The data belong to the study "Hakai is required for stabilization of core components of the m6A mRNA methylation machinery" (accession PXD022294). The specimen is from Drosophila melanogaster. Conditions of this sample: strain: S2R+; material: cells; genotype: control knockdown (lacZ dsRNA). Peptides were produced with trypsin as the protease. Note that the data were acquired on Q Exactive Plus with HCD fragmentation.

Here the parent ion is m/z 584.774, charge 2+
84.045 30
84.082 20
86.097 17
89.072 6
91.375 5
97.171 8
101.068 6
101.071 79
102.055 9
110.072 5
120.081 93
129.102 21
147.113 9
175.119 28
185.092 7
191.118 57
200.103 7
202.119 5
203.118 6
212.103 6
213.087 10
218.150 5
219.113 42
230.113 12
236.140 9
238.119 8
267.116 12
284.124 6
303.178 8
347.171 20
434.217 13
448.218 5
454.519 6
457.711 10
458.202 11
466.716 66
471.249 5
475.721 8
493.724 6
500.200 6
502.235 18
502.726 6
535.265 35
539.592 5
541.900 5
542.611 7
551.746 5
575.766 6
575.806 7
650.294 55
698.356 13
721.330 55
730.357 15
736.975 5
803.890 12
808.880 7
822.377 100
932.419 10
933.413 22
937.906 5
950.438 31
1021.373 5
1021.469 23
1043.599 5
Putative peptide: FAQTADTMQR
Confidence: 0.99
Alternative assignments: none found
Chemical formula: C48H77N15O17S; Bonds covered: 9 of 9; Stretches of unproven order: none
Assignments: 822.377 y7 | 120.081 Imm-F | 101.071 Imm-Q | 466.716 y8-18^2 | 191.118 a2 | 721.330 y6 | 650.294 y5 | 219.113 b2 | 535.265 y4 | 950.438 y8 | 84.045 Imm-Q-17 | 175.119 y1 | 1021.469 y9 | 933.413 y8-17 | 347.171 b3 | 502.235 b5-17 | 434.217 y3 | 230.113 int. QT | 932.419 y8-18 | 303.178 y2 | 475.721 y8^2 | 200.103 int. AQ | 575.766 prec-18^2 | 212.103 int. QT-18 | 502.726 y9-17^2 | 448.218 b4 | 202.119 int. QT-28